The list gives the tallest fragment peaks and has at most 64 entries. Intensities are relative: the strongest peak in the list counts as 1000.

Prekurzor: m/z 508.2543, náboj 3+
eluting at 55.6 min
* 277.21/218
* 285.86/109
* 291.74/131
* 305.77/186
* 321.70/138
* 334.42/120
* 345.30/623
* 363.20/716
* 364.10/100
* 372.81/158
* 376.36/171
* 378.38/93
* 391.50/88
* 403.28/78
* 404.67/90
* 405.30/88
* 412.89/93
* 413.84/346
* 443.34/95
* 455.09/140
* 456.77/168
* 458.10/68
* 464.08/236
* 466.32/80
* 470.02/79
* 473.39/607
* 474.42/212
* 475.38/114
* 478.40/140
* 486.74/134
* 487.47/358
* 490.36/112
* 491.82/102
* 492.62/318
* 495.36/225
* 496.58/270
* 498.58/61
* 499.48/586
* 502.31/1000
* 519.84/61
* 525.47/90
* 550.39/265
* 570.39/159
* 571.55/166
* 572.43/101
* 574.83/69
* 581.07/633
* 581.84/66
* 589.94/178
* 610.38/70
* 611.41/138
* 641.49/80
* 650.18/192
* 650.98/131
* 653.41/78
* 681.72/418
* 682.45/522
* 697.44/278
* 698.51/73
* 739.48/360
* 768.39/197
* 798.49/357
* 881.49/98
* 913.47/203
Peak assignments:
403.28,y3
550.39,y4
697.44,y5
798.49,y6
913.47,y7
589.94,y9++
345.30,b1
473.39,b2
610.38,b3
305.77,b3++
363.20,b4++
413.84,b5++
487.47,b6++
478.40,b6-H2O++
502.31,precursor-H2O+++
474.42,b2 M+1
698.51,y5 M+1
What it could be:
1) (+229.16)-DQHDTFFLRD [very strong]
Mods: a TMT 6/10/11-plex tag on the N-terminus | Error: -0.3 ppm | Matched intensity: 42% | Bond coverage: 7 of 9 | Protein match: Phenylalanine--tRNA ligase alpha subunit (FARSA, Q9Y285) | Precursor neutral mass: 1521.741 Da

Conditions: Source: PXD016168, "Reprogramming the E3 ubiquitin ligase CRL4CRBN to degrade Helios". The sample was sourced from Homo sapiens. Conditions of this sample: run type: fraction series; strain: Jurkat; material: cells; health: T-cell acute lymphoblastic leukemia cell line; time: 4 hours; tmt channels: vehicle (DMSO) x3, ALV1 1 µM, ALV2 1 µM; fraction: 22. The proteins had been digested by trypsin. Peptides were fragmented with CID and the spectra were recorded on Orbitrap Fusion Lumos. MS2 resolution: low (0.5 m/z tolerance).